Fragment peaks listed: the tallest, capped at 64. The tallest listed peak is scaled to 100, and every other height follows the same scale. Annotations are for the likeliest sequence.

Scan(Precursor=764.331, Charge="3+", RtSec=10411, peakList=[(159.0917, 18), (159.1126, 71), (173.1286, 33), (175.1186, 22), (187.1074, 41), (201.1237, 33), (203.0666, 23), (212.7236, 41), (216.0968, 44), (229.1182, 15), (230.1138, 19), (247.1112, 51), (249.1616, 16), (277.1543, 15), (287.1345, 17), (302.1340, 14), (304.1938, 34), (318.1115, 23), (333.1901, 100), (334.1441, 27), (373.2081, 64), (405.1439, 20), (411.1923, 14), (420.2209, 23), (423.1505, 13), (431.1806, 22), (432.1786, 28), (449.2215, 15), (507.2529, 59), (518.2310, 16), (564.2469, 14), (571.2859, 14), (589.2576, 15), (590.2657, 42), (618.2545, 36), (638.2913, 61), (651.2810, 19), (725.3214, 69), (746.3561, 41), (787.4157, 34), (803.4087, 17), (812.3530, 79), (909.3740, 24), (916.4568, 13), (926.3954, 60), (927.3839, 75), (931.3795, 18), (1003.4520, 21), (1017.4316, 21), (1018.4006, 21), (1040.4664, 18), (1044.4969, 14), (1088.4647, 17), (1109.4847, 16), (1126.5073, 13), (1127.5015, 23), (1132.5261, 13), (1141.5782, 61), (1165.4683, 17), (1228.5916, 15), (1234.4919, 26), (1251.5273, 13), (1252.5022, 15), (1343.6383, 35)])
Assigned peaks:
175.12  y1
333.19  y3
420.22  y4
507.25  y5
638.29  y6
725.32  y7
812.35  y8
926.40  y9
1126.51  y11
931.38  b9
1018.40  b10
1165.47  b11
1252.50  b12
909.37  y9-NH3
1109.48  y11-NH3
1234.49  b12-H2O
927.38  b18-H2O^2
Candidates: {"GVSGDRDEN(+0.98)SFSLNSSMSSSAR": "85%", "GVSGDRDENSFSLN(+0.98)SSMSSSAR": "5%"}
Same sequence; the site is what is uncertain.
Mods: deamidation on N9; Elemental formula: C89H143N29O40S; Explained intensity: 36%; Backbone bonds with an ion: 12 of 21; From protein: Microtubule-associated protein (MAP2, A0A2R8P7U8); Residues: 1719-1740; Protein's organism: Callithrix jacchus

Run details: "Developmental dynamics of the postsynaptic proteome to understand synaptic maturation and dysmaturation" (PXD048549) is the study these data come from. Organisms in this study: Callithrix jacchus and Mus musculus. Sample conditions: health: normal; time: adult; extract: postsynaptic density fraction. Enzyme: trypsin. Run on Q Exactive HF-X, fragmented with HCD.